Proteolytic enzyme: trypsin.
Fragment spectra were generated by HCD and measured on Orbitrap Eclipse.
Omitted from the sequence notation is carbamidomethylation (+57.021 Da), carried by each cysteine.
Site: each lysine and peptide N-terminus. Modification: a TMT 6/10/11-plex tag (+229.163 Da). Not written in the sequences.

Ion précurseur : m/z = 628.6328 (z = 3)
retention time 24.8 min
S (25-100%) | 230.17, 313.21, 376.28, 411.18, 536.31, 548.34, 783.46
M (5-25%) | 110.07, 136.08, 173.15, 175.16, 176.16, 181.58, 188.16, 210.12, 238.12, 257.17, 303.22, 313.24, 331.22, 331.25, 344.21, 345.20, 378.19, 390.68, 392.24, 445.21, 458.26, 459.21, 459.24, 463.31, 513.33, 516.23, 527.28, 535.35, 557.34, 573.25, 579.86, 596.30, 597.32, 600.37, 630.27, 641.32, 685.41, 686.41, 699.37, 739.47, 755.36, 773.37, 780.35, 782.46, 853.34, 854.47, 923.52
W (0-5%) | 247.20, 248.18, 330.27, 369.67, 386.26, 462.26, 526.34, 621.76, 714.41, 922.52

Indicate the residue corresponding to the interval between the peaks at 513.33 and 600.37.
It works out to 87.04, which fits serine (S) (residue mass 87.03).

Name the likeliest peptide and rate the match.
- NNS[Phospho]NNIGM[Oxidation]NSHK 0.99

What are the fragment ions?
230.17 (whole tag) | 376.28 (y1) | 110.07 (imm H) | 755.36 (b5-H3PO4) | 513.33 (y2) | 600.37 (y3) | 344.21 (b1) | 641.32 (b4-H3PO4) | 854.47 (y6-CH4SO) | 257.17 (y2^2+) | 853.34 (b5) | 458.26 (b2) | 527.28 (b3-H3PO4) | 714.41 (y4)

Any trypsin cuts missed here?
Zero missed sites.

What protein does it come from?
Uncharacterized protein (PF3D7_1136000, Q8II04), residues 363 to 374.